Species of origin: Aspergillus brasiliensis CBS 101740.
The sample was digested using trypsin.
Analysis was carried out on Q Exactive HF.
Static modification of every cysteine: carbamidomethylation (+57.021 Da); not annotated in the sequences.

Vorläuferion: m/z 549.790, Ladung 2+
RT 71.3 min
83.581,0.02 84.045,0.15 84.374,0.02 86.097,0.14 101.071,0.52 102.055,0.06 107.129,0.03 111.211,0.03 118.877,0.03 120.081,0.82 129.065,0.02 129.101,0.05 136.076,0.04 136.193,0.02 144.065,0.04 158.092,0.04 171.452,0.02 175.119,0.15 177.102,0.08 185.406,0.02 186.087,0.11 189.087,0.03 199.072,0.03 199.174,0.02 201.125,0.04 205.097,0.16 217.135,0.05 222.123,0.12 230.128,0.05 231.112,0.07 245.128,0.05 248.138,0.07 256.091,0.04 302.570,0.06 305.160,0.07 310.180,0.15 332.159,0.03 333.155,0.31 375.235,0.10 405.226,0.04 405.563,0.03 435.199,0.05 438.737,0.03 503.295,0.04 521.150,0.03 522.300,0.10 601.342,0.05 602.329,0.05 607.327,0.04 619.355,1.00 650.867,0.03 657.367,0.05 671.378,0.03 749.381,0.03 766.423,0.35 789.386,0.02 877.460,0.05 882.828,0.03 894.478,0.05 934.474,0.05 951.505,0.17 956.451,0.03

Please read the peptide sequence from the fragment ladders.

Precursor at m/z 549.790 and 2+, hence neutral mass 1097.565 Da.

y series, reading in from the C-terminus, initial value water plus a proton (19.018):
y1 175.119: +156.101 = R
y3 375.235: +200.116 = maybe L/I + S, or T + V; order not shown
y4 522.300: +147.065 = F
y5 619.355: +97.055 = P
y6 766.423: +147.068 = F
y7 894.478: +128.055 = Q
y8 951.505: +57.027 = G
MH+ minus the last y ion: 147.07 = F

b series, N-terminal residue first, counted from a proton (1.007):
b2 205.097: +204.090 = maybe F + G; order not shown
b3 333.155: +128.058 = Q

That gives FGQFPF<gap 200.116>R; these steps do not settle the rest.

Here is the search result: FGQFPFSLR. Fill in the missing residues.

200.116 = SL (calculated 200.116)
Total: 1097.566 Da calculated, 1097.565 Da from the precursor.

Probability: 99%
Fragment assignments: 84.045 = Imm-Q-NH3, 86.097 = Imm-L/I, 101.071 = Imm-Q, 120.081 = Imm-F, 158.092 = y1-NH3, 175.119 = y1, 177.102 = a2, 186.087 = internal GQ, 205.097 = b2, 217.135 = internal FP-CO, 245.128 = internal FP, 305.160 = a3, 310.180 = y5^2, 332.159 = internal PFS, 333.155 = b3, 375.235 = y3, 438.737 = y7-H2O^2, 522.300 = y4, 601.342 = y5-H2O, 602.329 = y5-NH3, 619.355 = y5, 766.423 = y6, 877.460 = y7-NH3, 894.478 = y7, 934.474 = y8-NH3, 951.505 = y8